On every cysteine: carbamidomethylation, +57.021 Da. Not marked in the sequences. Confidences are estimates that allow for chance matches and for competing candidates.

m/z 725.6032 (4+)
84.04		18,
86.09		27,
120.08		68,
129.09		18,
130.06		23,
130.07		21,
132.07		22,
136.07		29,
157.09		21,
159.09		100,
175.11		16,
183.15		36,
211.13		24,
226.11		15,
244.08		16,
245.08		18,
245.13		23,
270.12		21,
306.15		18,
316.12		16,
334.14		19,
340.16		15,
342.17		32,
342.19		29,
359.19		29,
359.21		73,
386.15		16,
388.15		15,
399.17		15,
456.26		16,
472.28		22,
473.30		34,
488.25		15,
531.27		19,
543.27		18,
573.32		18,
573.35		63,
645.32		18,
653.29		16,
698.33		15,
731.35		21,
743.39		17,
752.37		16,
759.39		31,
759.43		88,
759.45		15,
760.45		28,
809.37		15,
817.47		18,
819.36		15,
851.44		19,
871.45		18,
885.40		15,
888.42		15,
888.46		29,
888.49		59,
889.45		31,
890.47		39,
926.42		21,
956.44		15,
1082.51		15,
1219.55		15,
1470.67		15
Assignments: y6 at 759.43, y3 at 359.21, y5 at 573.35, y7 at 888.46, imm. L/I at 86.09, y2-NH3 at 245.13, b3 at 334.14, a3 at 306.15, y7-NH3 at 871.45, int(GEE) at 316.12, b11++ at 653.29, b7 at 819.36
Candidate: FGEENIEVYHSYFWPLEWTIPSR
P(correct): 90%
Could also be: none found
Theoretical neutral mass: 2898.3653 Da; Error: +6.3 ppm; Share of listed intensity explained: 25%; Cleavages seen: 7 of 22; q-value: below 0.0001

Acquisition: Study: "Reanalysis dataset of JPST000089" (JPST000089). Species: Homo sapiens. Conditions of this sample: strain: TIG-120; material: dermal fibroblast cells. Digestion protease: trypsin. Which instrument? TripleTOF 5600.